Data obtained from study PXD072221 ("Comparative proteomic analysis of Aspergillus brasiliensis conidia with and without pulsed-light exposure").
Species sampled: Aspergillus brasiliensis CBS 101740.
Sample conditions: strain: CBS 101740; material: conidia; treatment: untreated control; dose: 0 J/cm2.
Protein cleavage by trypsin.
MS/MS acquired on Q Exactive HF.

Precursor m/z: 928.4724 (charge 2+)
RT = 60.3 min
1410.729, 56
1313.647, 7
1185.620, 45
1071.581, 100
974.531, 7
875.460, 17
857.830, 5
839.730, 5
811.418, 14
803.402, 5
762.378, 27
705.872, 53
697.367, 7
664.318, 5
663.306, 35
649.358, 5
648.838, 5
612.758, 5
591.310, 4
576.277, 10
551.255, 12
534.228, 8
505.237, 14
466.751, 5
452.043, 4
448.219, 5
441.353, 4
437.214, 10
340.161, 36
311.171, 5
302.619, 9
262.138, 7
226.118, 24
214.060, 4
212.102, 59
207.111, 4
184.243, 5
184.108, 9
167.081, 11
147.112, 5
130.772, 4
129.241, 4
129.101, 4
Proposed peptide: FSPNPQNPVIVSAGWDK (confidence 0.99)
Chemical formula: C85H126N22O25 | Share of listed intensity explained: 85% | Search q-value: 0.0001 | Source protein: Uncharacterized protein (ASPBRDRAFT_39823, A0A1L9USF9) | Residues: 156-172 | Precursor neutral mass: 1854.930 Da | Order not shown by the fragments: F1-S2, P3-N4, P5-Q6
Ion assignments:
y1-H2O 129.101
y1 147.112
internal PN-CO 184.108
a2 207.111
internal PN 212.102
internal PQ 226.118
y2 262.138
internal NPV 311.171
internal NPQ 340.161
internal PNPQ 437.214
y3 448.219
y4 505.237
internal PNPQN 551.255
y5 576.277
y12-NH3²⁺ 648.838
y6 663.306
y13-NH3²⁺ 697.367
y13²⁺ 705.872
y7 762.378
y15²⁺ 811.418
y8 875.460
y9 974.531
y10 1071.581
y11 1185.620
y13 1410.729